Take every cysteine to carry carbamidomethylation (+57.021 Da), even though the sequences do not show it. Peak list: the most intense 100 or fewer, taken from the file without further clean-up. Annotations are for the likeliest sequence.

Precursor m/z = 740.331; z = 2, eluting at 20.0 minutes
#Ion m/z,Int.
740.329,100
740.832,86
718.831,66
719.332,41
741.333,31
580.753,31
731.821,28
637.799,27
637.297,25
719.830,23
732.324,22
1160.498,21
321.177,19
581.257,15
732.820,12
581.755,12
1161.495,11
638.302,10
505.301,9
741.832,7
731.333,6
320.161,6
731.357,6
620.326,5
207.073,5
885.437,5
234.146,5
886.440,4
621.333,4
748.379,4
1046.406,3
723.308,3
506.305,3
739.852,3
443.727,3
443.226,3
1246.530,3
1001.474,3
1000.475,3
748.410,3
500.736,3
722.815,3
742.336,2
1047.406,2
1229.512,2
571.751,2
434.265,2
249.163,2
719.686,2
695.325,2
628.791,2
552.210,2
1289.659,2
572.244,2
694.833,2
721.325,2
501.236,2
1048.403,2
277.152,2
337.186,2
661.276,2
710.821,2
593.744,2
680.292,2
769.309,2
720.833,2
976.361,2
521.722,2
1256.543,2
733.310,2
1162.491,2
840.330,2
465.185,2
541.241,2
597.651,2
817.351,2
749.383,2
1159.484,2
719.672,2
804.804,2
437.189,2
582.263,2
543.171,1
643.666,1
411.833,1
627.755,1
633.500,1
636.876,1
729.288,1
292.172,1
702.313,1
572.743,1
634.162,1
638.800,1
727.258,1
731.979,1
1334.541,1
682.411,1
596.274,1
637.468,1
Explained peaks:
234.146 y2 +SK
321.177 y3 +S
434.265 y4 +L
505.301 y5 +A
620.326 y6 +D
748.379 y7 +Q
885.437 y8 +H
443.226 y8++
1000.475 y9 +D
500.736 y9++
1160.498 y10 +C
580.753 y10++
637.297 y11++ +I
207.073 b1 +(carb)-Y
320.161 b2 +I
1046.406 b8
1159.484 b9 +L
1246.530 b10 +S
731.357 y7-NH3
571.751 y10-H2O++
572.244 y10-NH3++
1256.543 y11-NH3
628.791 y11-NH3++
1229.512 b10-NH3
292.172 a2
731.333 precursor-H2O++
731.821 precursor-NH3++
740.329 precursor++
443.727 y8++ isotope
501.236 y9++ isotope
506.305 y5 isotope
572.743 y10-NH3++ isotope
581.257 y10++ isotope
581.755 y10++ 2nd isotope
621.333 y6 isotope
637.799 y11++ isotope
638.302 y11++ 2nd isotope
638.800 y11++ 3rd isotope
732.324 precursor-NH3++ isotope
732.820 precursor-NH3++ 2nd isotope
740.832 precursor++ isotope
741.333 precursor++ 2nd isotope
741.832 precursor++ 3rd isotope
749.383 y7 isotope
886.440 y8 isotope
1001.474 y9 isotope
1047.406 b8 isotope
1048.403 b8 2nd isotope
1161.495 y10 isotope
1162.491 y10 2nd isotope
Sequence: (carb)-YICDHQDALSSK 0.90
Modified residues: carbamylation on the N-terminus; Cleavages seen: 10 of 11; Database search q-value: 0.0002; Measured neutral mass: 1478.647 Da; Residues whose order the peaks leave open: S11-K12

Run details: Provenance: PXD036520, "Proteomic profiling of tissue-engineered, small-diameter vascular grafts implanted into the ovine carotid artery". The specimen is from Ovis aries. Proteomic profiling of biodegradable small-diameter tissue-engineered vascular grafts explanted from the sheep carotid artery after long-term implantation, to find molecular signatures of graft remodelling or failure. Grafts are compared with intact contralateral carotid arteries from the same animals. Proteins were cut into peptides with trypsin. The instrument used was timsTOF Pro.